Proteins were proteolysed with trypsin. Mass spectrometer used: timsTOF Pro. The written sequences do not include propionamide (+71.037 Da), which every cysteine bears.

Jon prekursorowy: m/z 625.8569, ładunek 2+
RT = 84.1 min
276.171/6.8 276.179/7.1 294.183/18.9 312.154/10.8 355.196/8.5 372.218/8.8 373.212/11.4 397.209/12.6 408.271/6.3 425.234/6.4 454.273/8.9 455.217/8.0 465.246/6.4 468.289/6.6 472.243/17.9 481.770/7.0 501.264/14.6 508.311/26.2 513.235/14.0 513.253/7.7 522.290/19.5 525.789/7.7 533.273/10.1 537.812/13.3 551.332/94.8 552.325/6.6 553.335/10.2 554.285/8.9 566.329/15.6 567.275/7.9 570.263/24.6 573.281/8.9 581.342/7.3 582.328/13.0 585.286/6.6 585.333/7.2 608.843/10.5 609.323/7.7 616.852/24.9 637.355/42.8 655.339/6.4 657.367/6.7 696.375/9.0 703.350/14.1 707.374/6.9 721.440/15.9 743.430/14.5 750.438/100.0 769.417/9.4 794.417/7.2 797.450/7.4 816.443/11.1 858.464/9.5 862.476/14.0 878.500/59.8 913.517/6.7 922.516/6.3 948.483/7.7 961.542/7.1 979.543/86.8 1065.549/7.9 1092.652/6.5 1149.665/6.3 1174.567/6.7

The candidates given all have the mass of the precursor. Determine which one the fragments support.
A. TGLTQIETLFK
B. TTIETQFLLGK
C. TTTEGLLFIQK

The answer is A, TGLTQIETLFK. How many b and y ions match? 9 for A, 1 for B and 1 for C.

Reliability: near certain
Peak labels: 750.438 = y6, 979.543 = y8, 878.500 = y7, 637.355 = y5, 508.311 = y4, 616.852 = precursor-H2O^2, 294.183 = y2, 472.243 = int(TQIE), 566.329 = y10-H2O^2, 501.264 = b5, 537.812 = y9-H2O^2, 373.212 = b4, 355.196 = b4-H2O, 961.542 = y8-H2O, 481.770 = y8-NH3^2, 276.171 = y2-H2O, 1149.665 = y10